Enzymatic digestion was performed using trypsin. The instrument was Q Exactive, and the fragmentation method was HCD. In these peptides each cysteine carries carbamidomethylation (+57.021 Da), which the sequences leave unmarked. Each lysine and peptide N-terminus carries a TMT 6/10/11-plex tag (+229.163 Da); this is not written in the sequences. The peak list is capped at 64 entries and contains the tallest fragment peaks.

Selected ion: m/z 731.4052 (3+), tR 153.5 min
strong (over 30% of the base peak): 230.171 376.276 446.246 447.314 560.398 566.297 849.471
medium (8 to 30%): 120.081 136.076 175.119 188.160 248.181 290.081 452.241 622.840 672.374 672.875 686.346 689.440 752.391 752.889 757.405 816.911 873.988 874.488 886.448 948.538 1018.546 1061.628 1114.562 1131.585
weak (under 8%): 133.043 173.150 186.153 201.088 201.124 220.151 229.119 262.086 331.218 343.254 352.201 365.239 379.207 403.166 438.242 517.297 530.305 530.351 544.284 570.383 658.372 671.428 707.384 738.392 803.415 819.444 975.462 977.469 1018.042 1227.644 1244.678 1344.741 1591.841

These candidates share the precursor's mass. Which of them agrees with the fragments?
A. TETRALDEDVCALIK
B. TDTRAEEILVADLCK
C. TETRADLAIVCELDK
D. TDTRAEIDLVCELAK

Final answer: D, TDTRAEIDLVCELAK. Per candidate, the matched b and y ions number 3 for A, 6 for B, 4 for C and 19 for D.

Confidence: 0.99
Interpreted peaks:
133.043	immonium C(cam)
201.088	AE internal
201.124	ID-CO internal
229.119	ID internal
230.171	cleaved tag
262.086	CE-CO internal
290.081	CE internal
331.218	b1
352.201	b4++
376.276	y1
379.207	b5-NH3++
403.166	CEL internal
446.246	b2
447.314	y2
452.241	b6++
560.398	y3
566.297	b8++
622.840	b9++
671.428	y4-H2O
672.374	b10++
672.875	b10++ 13C
689.440	y4
752.391	b11++
752.889	b11++ 13C
757.405	b5-NH3
816.911	b12++
849.471	y5
873.988	y13++
874.488	y13++ 13C
886.448	b6-NH3
948.538	y6
1061.628	y7
1114.562	b8-NH3
1131.585	b8
1227.644	b9-NH3
1244.678	b9